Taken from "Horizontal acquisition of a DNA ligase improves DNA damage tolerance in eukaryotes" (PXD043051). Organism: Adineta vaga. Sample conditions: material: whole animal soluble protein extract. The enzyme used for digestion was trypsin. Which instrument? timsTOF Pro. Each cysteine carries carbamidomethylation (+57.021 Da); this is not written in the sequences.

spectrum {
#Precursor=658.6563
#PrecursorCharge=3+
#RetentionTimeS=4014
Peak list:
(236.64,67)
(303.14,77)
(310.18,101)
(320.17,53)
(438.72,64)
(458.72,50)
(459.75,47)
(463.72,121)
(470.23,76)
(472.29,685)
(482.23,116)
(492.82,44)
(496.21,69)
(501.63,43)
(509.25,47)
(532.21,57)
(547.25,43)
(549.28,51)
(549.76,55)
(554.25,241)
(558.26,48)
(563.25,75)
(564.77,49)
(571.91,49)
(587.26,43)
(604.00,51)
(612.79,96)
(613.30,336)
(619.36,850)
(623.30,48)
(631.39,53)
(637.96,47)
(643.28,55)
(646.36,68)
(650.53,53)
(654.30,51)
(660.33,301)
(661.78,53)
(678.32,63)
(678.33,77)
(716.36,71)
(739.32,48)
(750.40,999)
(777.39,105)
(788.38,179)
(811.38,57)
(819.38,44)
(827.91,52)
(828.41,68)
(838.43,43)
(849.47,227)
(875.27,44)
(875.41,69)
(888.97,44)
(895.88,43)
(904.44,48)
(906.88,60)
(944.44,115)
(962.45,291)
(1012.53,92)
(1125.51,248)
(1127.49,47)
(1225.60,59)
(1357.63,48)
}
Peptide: YRPGWQSSYVMFPISR, good, 90%
Elemental formula: C92H132N24O23S
Calculated monoisotopic mass: 1972.9618 Da
Share of listed intensity explained: 65%
Precursor neutral mass: 1972.947 Da
Stretches of unproven order: Y1-R2, P3-W5, P13-R16
Annotated peaks: 303.14 (b2-NH3); 310.18 (y5(2+)); 320.17 (b2); 472.29 (y4); 554.25 (b9-H2O(2+)); 563.25 (b9(2+)); 612.79 (b10(2+)); 619.36 (y5); 643.28 (PGWQSS internal); 660.33 (b5); 678.32 (b11(2+)); 750.40 (y6); 788.38 (b6); 819.38 (y14-NH3(2+)); 827.91 (y14(2+)); 828.41 (y14(2+) isotope); 849.47 (y7); 875.41 (b7); 944.44 (b8-H2O); 962.45 (b8); 1012.53 (y8); 1125.51 (b9)